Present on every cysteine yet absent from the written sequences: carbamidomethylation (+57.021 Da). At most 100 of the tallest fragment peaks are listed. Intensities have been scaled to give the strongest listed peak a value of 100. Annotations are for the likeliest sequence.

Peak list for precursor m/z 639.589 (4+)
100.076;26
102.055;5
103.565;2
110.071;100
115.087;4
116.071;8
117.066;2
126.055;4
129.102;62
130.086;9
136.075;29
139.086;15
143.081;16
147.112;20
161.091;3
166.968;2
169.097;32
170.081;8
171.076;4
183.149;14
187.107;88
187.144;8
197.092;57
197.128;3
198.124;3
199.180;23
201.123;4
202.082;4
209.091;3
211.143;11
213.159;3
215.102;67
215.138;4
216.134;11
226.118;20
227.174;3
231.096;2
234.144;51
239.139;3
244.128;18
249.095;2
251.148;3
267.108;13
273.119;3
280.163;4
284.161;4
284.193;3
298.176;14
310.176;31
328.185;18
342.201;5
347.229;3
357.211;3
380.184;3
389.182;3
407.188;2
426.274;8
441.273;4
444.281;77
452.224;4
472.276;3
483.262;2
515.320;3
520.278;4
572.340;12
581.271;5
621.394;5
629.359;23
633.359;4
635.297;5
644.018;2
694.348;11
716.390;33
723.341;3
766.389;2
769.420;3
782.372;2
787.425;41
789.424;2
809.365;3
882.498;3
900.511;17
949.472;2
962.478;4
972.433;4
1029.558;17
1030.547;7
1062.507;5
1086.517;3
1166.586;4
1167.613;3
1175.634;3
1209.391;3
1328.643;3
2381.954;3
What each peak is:
mz,ion
147.112,y1 +K
234.144,y2 +S
347.229,y3 +L
444.281,y4 +P
515.320,y5 +A
572.340,y6 +G
629.359,y7 +G
716.390,y8 +S
787.425,y9 +A
900.511,y10 +I
1029.558,y11 +E
215.102,b2 +[Delta:H(2)C(2)]-ST
328.185,b3 +L
441.273,b4 +I
962.478,b8
129.102,y1-H2O
130.086,y1-NH3
216.134,y2-H2O
426.274,y4-H2O
769.420,y9-H2O
882.498,y10-H2O
197.092,b2-H2O
310.176,b3-H2O
187.107,a2
169.097,int. AP
183.149,int. PL-CO
187.144,int. TL-CO
197.128,int. TL-H2O
199.180,int. LI-CO
201.123,int. LS
202.082,int. SN
211.143,int. PL
215.138,int. TL
226.118,int. GAP
227.174,int. LI
244.128,int. DK
251.148,int. LH
267.108,int. HE
273.119,int. ASGG
280.163,int. PLS-H2O
298.176,int. PLS
342.201,int. LID
357.211,int. IDK
452.224,int. SNLH
520.278,int. IDKY
102.055,Imm-E
110.071,Imm-H
136.075,Imm-Y
Best match: [Delta:H(2)C(2)]-STLIDKYDLSNLHEIASGGAPLSK
Est. probability: 90%
Modified residues: an acetaldehyde adduct on the N-terminus
Monoisotopic mass: 2554.3279 Da
Bond coverage: 15 of 23
Neutral mass: 2554.327 Da

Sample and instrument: Protease for the digest: trypsin. Which instrument and fragmentation? Q Exactive and HCD.